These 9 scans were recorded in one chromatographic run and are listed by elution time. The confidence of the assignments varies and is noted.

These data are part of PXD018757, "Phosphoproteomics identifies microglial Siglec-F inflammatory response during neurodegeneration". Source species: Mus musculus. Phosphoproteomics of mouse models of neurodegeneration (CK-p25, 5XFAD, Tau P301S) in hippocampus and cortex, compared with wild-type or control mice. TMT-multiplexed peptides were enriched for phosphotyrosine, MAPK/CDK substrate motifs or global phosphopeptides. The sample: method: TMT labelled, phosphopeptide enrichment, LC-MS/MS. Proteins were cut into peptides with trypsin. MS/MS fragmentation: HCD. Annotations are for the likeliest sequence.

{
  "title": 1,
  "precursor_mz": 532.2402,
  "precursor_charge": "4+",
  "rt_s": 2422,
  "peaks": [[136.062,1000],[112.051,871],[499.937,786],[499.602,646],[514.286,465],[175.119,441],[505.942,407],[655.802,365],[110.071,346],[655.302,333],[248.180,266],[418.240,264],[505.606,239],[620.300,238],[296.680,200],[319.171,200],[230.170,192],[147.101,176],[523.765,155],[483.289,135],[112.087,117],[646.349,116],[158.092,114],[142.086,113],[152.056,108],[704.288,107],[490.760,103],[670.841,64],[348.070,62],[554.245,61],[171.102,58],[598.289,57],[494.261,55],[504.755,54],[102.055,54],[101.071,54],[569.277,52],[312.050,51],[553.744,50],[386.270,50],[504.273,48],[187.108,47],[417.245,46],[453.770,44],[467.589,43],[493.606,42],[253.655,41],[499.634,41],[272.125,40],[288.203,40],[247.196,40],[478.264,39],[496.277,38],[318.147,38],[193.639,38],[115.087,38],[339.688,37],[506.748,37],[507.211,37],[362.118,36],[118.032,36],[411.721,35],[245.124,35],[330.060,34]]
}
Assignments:
102.06,Imm-E
110.07,Imm-H
112.09,Imm-R-NH3
158.09,y1-NH3
175.12,y1
193.64,b1++
230.17,intact tag
245.12,y2-NH3
253.66,b2-NH3++
272.13,int. GDV
296.68,b3-H3PO4++
319.17,y3
386.27,b1
411.72,b5-H3PO4++
418.24,y4
504.76,b7-H3PO4++
553.74,b7++
554.25,b7++ iso1
569.28,b8-H3PO4++
620.30,y6
655.30,b10-H3PO4++
655.80,b10-H3PO4++ iso1
704.29,b10++
Sequence: [TMT6plex]-RHS[Phospho]TEGEEGDVSDVGSR
Estimated confidence: high, 95%
Intensity explained: 34% | Measured neutral mass: 2124.932 Da

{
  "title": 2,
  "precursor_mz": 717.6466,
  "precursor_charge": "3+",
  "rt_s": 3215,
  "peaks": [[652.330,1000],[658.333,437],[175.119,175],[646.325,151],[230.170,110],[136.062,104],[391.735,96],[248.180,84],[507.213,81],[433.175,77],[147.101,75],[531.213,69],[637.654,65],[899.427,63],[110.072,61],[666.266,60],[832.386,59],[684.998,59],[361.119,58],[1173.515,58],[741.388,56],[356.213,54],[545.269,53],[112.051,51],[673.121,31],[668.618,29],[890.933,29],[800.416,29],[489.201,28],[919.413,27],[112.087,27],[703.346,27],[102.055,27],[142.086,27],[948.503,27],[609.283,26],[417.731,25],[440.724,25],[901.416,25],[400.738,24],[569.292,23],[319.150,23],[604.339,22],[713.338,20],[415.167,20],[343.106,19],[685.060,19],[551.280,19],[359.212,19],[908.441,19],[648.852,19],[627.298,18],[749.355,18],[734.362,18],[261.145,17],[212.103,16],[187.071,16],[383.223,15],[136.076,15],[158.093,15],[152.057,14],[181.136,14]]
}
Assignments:
102.06,Imm-E
112.09,Imm-R-NH3
158.09,y1-NH3
175.12,y1
230.17,intact tag
359.21,b1
391.74,y7-H3PO4++
440.72,y7++
646.33,b4
703.35,b5
749.36,b14-H3PO4++
832.39,b6
901.42,b7-H2O
919.41,b7
1173.52,b11-H3PO4
Sequence: [TMT6plex]-EEGTGESAGGS[Phospho]PARS[Phospho]LTR
Estimated confidence: low, 50%
Alternative assignments: [TMT6plex]-EEGTGESAGGS[Phospho]PARSLT[Phospho]R, low, 40%
Localization is not certain.
Measured neutral mass: 2149.918 Da

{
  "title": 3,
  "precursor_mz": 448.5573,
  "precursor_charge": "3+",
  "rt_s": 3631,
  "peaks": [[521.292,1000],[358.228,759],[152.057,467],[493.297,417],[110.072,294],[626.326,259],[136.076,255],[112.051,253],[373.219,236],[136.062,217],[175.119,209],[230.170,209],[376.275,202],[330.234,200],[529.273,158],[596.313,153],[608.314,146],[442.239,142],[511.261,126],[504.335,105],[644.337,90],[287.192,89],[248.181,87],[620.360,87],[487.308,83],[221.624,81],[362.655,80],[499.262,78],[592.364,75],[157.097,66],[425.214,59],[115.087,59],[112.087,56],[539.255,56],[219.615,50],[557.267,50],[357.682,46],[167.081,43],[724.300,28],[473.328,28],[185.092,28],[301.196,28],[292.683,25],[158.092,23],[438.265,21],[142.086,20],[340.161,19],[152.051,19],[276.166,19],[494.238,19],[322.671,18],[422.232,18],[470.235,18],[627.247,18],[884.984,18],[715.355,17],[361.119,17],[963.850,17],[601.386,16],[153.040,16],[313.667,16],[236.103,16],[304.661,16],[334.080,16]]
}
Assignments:
112.09,Imm-R-NH3
136.08,Imm-Y
157.10,int. PS-CO
158.09,y1-NH3
167.08,int. PS-H2O
175.12,y1
185.09,int. PS
221.62,y4-H3PO4++
230.17,intact tag
276.17,y2
287.19,b1
313.67,y6-H3PO4++
330.23,a2
358.23,b2
362.66,y6++
373.22,y3
442.24,y4-H3PO4
493.30,a3
521.29,b3
529.27,y5-H3PO4
592.36,a4
620.36,b4
626.33,y6-H3PO4
627.25,y5
724.30,y6
Sequence: [TMT6plex]-GAYVPSS[Phospho]PTR
Estimated confidence: very high, 98%
Intensity explained: 60% | Measured neutral mass: 1342.650 Da

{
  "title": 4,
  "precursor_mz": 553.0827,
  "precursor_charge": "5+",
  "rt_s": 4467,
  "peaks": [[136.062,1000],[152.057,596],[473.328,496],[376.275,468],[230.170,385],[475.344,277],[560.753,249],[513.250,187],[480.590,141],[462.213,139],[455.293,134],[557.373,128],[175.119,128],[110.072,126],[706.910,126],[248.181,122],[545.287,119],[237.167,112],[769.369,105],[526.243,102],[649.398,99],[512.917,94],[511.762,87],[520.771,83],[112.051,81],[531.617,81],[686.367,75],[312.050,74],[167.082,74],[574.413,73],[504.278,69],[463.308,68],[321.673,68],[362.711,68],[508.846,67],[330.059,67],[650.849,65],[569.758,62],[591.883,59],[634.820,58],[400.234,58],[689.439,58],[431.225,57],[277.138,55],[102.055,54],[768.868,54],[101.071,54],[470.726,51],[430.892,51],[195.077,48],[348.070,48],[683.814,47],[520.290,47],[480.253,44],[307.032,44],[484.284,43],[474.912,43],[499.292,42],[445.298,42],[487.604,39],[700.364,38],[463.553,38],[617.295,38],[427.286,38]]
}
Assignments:
101.07,Imm-Q
230.17,intact tag
237.17,y2++
277.14,b2++
376.28,y1
455.29,b2-H3PO4
462.21,b6++
473.33,y2
508.85,y5++
520.77,b8-H3PO4++
526.24,b7++
557.37,y6++
560.75,b8-H2O++
569.76,b8++
591.88,y7-H3PO4++
617.30,b9-H2O++
634.82,b10-H3PO4++
649.40,y8-H3PO4++
683.81,b10++
706.91,y9-H3PO4++
Sequence: [TMT6plex]-RS[Phospho]PSADQSLDDS[Phospho]PSK[TMT6plex]VPK[TMT6plex]
Estimated confidence: high, 95%
Intensity explained: 38% | Measured neutral mass: 2760.377 Da

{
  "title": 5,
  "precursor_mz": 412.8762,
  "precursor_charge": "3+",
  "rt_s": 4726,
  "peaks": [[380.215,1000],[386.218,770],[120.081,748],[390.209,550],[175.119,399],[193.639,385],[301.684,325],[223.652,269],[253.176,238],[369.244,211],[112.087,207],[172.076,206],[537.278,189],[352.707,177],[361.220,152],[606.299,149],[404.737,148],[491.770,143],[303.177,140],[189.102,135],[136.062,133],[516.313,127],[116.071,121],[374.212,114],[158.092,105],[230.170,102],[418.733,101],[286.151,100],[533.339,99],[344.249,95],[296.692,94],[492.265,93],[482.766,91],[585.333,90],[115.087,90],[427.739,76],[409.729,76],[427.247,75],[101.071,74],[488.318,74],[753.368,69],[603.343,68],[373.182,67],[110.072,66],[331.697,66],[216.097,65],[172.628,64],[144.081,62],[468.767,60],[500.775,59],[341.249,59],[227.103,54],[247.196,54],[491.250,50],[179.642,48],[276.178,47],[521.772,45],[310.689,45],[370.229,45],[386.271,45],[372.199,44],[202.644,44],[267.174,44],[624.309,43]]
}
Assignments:
101.07,Imm-Q
112.09,Imm-R-NH3
120.08,Imm-F
158.09,y1-NH3
175.12,y1
193.64,b1++
216.10,int. SQ
230.17,intact tag
267.17,b2++
286.15,y2-NH3
301.68,b3-H3PO4++
303.18,y2
372.20,y3-H2O
373.18,y3-NH3
380.22,precursor-H3PO4+++
386.27,b1
390.21,y3
418.73,b5-H3PO4++
482.77,b6-H3PO4++
516.31,b2-NH3
533.34,b2
537.28,y4
606.30,y5-H3PO4
753.37,y6-H3PO4
Sequence: [TMT6plex]-RFS[Phospho]FSQR
Estimated confidence: very high, 99%
Intensity explained: 53% | Measured neutral mass: 1235.607 Da

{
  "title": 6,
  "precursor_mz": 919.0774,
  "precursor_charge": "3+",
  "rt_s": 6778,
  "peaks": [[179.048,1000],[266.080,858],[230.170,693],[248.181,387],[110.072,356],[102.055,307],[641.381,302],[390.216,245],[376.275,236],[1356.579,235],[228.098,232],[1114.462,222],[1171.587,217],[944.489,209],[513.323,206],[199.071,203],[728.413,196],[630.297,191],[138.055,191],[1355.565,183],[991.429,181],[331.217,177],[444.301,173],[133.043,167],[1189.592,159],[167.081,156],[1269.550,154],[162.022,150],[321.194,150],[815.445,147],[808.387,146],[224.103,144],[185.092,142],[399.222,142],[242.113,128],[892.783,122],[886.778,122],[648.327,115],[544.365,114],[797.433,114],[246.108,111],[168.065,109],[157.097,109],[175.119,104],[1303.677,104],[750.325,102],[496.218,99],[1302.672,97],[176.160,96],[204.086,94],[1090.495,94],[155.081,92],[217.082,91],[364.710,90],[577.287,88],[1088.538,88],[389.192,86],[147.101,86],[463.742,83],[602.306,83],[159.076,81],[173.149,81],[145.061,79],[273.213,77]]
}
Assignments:
102.06,Imm-E
110.07,Imm-H
133.04,Imm-C(cam)
179.05,y1
224.10,int. PSG-H2O
228.10,int. SGT-H2O
230.17,intact tag
242.11,int. PSG
246.11,int. SGT
266.08,y2
331.22,b1
389.19,int. PPGH
399.22,int. TLPS
444.30,b2
513.32,b3-H3PO4
641.38,b4-H3PO4
728.41,b5-H3PO4
815.45,b6-H3PO4
944.49,b7-H3PO4
1088.54,b9-H3PO4
1114.46,y10
1189.59,b10-H3PO4
1269.55,b10-H2O
1302.67,b11-H3PO4
1303.68,b11-H3PO4 iso1
1355.57,y13
1356.58,y13 iso1
Sequence: [TMT6plex]-TLS[Phospho]QSSESGTLPSGPPGHTMEVSC[Carbamidomethyl]
Estimated confidence: very high, 98%
Intensity explained: 58% | Measured neutral mass: 2754.210 Da

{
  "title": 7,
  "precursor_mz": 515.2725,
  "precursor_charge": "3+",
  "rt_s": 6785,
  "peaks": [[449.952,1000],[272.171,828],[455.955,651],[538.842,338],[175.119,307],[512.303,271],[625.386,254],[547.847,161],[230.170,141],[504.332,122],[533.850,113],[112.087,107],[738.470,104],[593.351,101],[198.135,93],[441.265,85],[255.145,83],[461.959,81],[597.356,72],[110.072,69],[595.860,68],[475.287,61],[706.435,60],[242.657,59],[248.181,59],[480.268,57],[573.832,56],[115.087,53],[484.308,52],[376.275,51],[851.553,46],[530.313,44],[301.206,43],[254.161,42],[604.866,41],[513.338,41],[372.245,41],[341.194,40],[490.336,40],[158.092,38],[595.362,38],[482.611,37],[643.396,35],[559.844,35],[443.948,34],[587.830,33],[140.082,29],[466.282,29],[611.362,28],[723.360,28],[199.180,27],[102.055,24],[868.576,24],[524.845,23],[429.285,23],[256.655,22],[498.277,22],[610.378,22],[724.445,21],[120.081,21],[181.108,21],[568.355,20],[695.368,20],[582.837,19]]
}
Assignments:
112.09,Imm-R-NH3
158.09,y1-NH3
175.12,y1
230.17,intact tag
254.16,y2-H2O
255.15,y2-NH3
272.17,y2
301.21,b1
341.19,y3-H3PO4
372.25,b2
441.27,b3-H3PO4
482.61,precursor-H3PO4+++
504.33,b8-H3PO4++
512.30,b4-H3PO4
587.83,b9-H3PO4++
610.38,y5-H3PO4
625.39,b5-H3PO4
695.37,a5
723.36,b5
738.47,b6-H3PO4
851.55,b7-H3PO4
Sequence: [TMT6plex]-AAS[Phospho]ALLLRS[Phospho]PR
Estimated confidence: very high, 99%
Intensity explained: 41% | Measured neutral mass: 1542.796 Da

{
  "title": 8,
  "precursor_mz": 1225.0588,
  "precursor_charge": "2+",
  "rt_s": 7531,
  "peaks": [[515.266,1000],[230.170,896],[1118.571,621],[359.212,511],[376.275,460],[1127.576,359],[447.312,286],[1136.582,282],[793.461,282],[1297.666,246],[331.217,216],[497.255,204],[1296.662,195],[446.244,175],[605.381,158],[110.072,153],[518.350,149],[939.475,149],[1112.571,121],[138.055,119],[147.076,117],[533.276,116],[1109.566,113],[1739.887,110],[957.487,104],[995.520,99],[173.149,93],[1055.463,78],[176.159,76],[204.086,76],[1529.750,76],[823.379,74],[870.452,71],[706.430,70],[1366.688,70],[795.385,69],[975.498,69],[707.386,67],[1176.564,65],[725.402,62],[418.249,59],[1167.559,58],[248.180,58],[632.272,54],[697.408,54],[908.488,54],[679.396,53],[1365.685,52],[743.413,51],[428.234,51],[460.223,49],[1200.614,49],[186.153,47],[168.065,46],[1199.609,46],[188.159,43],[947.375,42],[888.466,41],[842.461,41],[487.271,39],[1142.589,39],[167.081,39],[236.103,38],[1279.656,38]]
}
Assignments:
230.17,intact tag
331.22,a1
359.21,b1
376.28,y1
418.25,a2
428.23,b2-H2O
446.24,b2
447.31,y2
515.27,b3-H3PO4
518.35,y3
605.38,y4
706.43,y5
725.40,b5-H3PO4
793.46,y6
795.39,a5
823.38,b5
888.47,b6-H3PO4
908.49,y7
995.52,y8
1055.46,b7-H3PO4
1142.59,y9
1199.61,y10
1200.61,y10 iso1
1296.66,y11
1297.67,y11 iso1
1365.69,y12-H3PO4
1366.69,y12-H3PO4 iso1
Sequence: [TMT6plex]-ESS[Phospho]PLYS[Phospho]PGFSDSTSAAK[TMT6plex]
Estimated confidence: high, 90%
Alternative assignments: [TMT6plex]-ESSPLY[Phospho]S[Phospho]PGFSDSTSAAK[TMT6plex], very low, 5%
Localization is not certain.
Intensity explained: 58% | Measured neutral mass: 2448.103 Da

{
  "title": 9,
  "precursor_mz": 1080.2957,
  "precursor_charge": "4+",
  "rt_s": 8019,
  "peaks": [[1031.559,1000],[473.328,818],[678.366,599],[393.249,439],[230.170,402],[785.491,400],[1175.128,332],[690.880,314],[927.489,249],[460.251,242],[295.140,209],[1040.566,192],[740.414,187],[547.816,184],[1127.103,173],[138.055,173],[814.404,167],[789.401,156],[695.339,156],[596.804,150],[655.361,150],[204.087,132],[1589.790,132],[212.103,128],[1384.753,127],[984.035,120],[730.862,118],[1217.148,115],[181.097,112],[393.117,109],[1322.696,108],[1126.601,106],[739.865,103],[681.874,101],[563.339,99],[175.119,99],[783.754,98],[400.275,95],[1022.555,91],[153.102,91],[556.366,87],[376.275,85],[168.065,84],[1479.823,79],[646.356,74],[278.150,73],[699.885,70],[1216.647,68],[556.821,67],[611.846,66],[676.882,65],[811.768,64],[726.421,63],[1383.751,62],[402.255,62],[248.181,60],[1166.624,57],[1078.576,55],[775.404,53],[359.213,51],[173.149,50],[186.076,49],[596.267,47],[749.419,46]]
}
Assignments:
175.12,y1
230.17,intact tag
359.21,b1
393.12,int. PNT[Phospho]
393.25,b3-H3PO4++
460.25,y4
547.82,b6-H3PO4++
596.27,int. PPDQSA
596.80,b6++
611.85,b7-H3PO4++
655.36,b8-H3PO4++
690.88,b9-H3PO4++
695.34,b8-H2O++
730.86,b9-H2O++
739.87,b9++
740.41,b10-H3PO4++
783.75,y19+++
785.49,b3-H3PO4
789.40,b10++
814.40,y7
927.49,y8
984.04,y15++
1126.60,y18++
1127.10,y18++ iso1
1166.62,y19-NH3++
1175.13,y19++
1216.65,y20-H3PO4++
1217.15,y20-H3PO4++ iso1
1479.82,b10-H3PO4
Sequence: [TMT6plex]-EK[TMT6plex]S[Phospho]PPDQSAVPNT[Phospho]PPSTPVK[TMT6plex]LEEDLPQEPTSR
Estimated confidence: high, 90%
Intensity explained: 48% | Measured neutral mass: 4317.154 Da